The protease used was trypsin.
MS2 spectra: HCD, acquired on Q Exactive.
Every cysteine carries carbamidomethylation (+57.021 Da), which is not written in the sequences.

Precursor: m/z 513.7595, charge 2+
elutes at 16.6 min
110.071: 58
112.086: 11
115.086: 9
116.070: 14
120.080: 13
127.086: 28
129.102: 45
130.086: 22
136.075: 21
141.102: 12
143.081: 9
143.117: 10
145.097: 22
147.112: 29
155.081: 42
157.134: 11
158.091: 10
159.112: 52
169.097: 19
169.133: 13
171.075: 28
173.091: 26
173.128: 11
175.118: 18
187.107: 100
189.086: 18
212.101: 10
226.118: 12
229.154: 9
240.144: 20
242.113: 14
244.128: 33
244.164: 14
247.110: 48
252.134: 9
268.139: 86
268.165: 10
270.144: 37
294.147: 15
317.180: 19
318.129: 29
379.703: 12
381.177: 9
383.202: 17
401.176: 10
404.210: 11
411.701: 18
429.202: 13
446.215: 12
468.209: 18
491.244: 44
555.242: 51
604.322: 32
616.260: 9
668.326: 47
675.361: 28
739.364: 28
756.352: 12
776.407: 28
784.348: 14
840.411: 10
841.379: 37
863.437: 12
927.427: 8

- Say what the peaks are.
  * 129.102 = y1-H2O
* 130.086 = y1-NH3
* 147.112 = y1
* 159.112 = a2
* 169.097 = b2-H2O
* 187.107 = b2
* 270.144 = b3-H2O
* 294.147 = y2
* 317.180 = y3-CH4SO
* 381.177 = y3
* 404.210 = y4-CH4SO
* 411.701 = y8-H2O^2+
* 468.209 = y4
* 491.244 = y5-CH4SO
* 555.242 = y5
* 668.326 = y6
* 675.361 = y7-CH4SO
* 739.364 = y7
* 776.407 = y8-CH4SO
* 840.411 = y8

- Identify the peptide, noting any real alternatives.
  VSTALSSSM(+15.99)K
ID confidence: confident

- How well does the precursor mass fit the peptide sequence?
  -1.8 ppm, based on a calculated m/z of 513.7604.

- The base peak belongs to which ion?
  The ion b2 accounts for m/z 187.107: the first 2 residues (VS), charge 1+.

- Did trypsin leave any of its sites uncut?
  None were missed.